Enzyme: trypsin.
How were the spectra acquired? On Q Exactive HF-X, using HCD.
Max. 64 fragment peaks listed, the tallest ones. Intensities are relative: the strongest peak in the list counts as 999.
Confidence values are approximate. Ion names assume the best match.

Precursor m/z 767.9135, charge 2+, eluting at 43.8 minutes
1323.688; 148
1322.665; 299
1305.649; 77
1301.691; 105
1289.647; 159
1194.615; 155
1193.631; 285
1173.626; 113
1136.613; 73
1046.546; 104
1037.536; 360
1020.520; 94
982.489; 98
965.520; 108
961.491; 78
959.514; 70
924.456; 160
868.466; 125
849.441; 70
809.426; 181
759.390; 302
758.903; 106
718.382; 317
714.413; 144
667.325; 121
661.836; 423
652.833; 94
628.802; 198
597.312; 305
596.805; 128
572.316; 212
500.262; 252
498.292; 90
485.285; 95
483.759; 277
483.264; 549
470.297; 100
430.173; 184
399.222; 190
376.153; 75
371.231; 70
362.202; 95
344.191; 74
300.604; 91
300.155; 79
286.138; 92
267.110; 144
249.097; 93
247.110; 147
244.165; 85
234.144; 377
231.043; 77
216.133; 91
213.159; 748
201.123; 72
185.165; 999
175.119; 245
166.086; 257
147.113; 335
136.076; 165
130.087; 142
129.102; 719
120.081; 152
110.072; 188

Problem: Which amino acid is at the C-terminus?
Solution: Lysine (K)

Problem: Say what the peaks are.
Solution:
  147.113 y1
  234.144 y2
  362.202 y3
  809.426 y6
  924.456 y7
  1037.536 y8
  1136.613 y9
  1193.631 y10
  597.312 y10 2+
  1322.665 y11
  661.836 y11 2+
  718.382 y12 2+
  213.159 b2
  399.222 b4
  498.292 b5
  1173.626 b10
  1301.691 b11
  129.102 y1-H2O
  130.087 y1-NH3
  216.133 y2-H2O
  344.191 y3-H2O
  1020.520 y8-NH3
  1305.649 y11-NH3
  652.833 y11-H2O 2+
  185.165 a2
  371.231 a4
  470.297 a5
  758.903 parent-H2O 2+
  759.390 parent-NH3 2+
  286.138 internal EGV
  300.155 internal LEG
  136.076 Imm-Y

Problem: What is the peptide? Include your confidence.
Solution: VLEGVIDRYQQSK - high, 99%